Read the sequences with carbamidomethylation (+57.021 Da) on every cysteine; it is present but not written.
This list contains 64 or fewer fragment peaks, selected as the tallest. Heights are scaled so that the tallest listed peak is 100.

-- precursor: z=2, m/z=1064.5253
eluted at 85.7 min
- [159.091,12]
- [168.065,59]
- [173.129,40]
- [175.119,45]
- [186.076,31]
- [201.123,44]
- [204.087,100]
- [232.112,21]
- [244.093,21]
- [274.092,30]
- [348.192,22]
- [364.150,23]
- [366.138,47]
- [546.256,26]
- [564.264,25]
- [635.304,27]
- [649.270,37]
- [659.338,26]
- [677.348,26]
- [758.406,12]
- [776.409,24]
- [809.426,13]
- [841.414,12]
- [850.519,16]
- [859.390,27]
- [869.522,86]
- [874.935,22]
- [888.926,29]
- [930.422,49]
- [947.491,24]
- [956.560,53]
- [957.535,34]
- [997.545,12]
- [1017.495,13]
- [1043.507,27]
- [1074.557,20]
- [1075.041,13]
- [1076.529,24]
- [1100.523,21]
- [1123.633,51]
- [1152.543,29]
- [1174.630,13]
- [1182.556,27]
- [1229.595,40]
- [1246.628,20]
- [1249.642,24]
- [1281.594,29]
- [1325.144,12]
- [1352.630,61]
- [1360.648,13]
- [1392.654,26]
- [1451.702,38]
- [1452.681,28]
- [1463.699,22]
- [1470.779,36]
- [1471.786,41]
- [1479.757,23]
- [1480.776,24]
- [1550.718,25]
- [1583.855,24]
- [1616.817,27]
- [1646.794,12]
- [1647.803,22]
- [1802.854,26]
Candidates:
1) SLFTDLVAEKDLFHCVSF (high, 99%)
Monoisotopic mass: 2127.0347 Da; Precursor error: +0.6 ppm; Explained intensity: 29%; Bonds covered: 10 of 17; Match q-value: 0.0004; Taxon: Homo sapiens; Peptide ends: one end was not made by the enzyme; Order not shown by the fragments: S1-L2, T4-D5, K10-F13, V16-F18
Labelled peaks: 1352.630 is y11, 201.123 is b2, 173.129 is a2, 1451.702 is y12, 649.270 is y5, 888.926 is b15^2, 1281.594 is y10, 1152.543 is y9, 1616.817 is b14, 677.348 is b6, 659.338 is b6-18, 546.256 is b5-18, 564.264 is b5, 776.409 is b7, 1479.757 is b13, 364.150 is internal FTD, 348.192 is b3, 758.406 is b7-18

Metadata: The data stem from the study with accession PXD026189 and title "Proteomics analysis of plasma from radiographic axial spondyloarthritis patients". Species: Homo sapiens. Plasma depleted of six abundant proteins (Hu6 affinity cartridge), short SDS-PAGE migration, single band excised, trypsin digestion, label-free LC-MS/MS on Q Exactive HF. Sample details: material: depleted plasma; time: baseline; treatment: none (pre-treatment); clinical group: axial spondyloarthritis, responder. The protease here was trypsin. Instrument | Q Exactive HF.